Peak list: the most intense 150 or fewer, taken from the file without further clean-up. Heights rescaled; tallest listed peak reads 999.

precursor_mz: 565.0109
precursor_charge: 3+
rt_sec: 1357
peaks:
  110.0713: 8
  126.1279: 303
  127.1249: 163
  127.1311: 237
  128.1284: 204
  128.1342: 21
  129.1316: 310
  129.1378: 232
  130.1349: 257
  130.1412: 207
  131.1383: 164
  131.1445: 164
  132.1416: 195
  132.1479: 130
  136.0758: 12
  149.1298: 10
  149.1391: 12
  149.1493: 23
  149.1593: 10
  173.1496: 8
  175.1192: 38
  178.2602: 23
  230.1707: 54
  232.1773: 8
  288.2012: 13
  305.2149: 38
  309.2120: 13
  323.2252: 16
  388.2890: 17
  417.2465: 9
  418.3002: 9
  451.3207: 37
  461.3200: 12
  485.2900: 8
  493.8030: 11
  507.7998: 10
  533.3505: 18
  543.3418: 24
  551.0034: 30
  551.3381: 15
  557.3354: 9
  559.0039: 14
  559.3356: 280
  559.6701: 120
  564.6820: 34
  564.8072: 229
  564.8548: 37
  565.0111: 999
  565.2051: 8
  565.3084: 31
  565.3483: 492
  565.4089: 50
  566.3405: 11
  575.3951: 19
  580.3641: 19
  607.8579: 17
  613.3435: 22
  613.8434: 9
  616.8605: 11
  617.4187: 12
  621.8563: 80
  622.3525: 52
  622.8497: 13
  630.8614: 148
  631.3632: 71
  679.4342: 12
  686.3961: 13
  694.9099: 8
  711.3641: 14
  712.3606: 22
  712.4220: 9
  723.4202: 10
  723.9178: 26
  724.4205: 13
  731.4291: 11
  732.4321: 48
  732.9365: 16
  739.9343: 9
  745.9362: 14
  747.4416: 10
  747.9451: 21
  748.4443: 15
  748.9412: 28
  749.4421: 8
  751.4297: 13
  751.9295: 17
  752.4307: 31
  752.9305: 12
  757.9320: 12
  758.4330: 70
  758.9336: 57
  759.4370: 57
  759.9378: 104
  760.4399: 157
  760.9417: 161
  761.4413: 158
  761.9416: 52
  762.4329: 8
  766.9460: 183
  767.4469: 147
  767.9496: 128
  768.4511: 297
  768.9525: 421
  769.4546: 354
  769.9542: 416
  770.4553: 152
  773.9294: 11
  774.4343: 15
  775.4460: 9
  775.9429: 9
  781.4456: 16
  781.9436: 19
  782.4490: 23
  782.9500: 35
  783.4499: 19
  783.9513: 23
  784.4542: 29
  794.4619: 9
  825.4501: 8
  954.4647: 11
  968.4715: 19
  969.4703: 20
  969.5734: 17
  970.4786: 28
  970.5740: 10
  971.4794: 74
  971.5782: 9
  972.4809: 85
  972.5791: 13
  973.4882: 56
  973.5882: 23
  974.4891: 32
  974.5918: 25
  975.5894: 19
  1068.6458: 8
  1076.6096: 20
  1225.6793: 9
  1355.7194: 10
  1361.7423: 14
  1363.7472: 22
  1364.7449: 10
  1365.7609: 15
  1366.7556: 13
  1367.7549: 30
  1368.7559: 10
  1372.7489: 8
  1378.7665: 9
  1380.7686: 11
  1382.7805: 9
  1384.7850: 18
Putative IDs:
1) (tmtpro)-RRPGGWVEK(tmtpro) (prob. 95%)
Monoisotopic mass: 1692.0081 Da | Mass error: +1.7 ppm | Intensity explained: 49% | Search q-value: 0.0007 | Protein's organism: Mus musculus | Observed mass: 1692.011 Da | Residues whose order the peaks leave open: P3-W6
Fragment annotation: 126.13 -> reporter ion; 127.12 -> reporter ion; 127.13 -> reporter ion; 128.13 -> reporter ion; 128.13 -> reporter ion; 129.13 -> reporter ion; 129.14 -> reporter ion; 130.13 -> reporter ion; 130.14 -> reporter ion; 131.14 -> reporter ion; 131.14 -> reporter ion; 132.14 -> reporter ion; 132.15 -> reporter ion; 305.21 -> intact tag; 309.21 -> b(2)++; 451.32 -> y(1); 461.32 -> b(1); 507.80 -> b(6)++; 557.34 -> b(7)++; 559.00 -> precursor-H2O+++; 559.34 -> precursor-NH3+++; 559.67 -> precursor-NH3+++ M+1; 565.01 -> precursor+++; 565.35 -> precursor+++ M+1; 580.36 -> y(2); 607.86 -> y(8)-H2O++; 613.34 -> b(8)-NH3++; 613.84 -> b(8)-NH3++ M+1; 616.86 -> y(8)++; 617.42 -> b(2); 621.86 -> b(8)++; 622.35 -> b(8)++ M+1; 622.85 -> b(8)++ M+2; 679.43 -> y(3); 1076.61 -> y(7); 1225.68 -> b(8)-NH3

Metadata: The sample originates from Mus musculus. Sample details: material: heart. Digestion of the proteins employed trypsin. Acquisition details: instrument Orbitrap Fusion Lumos, fragmentation HCD.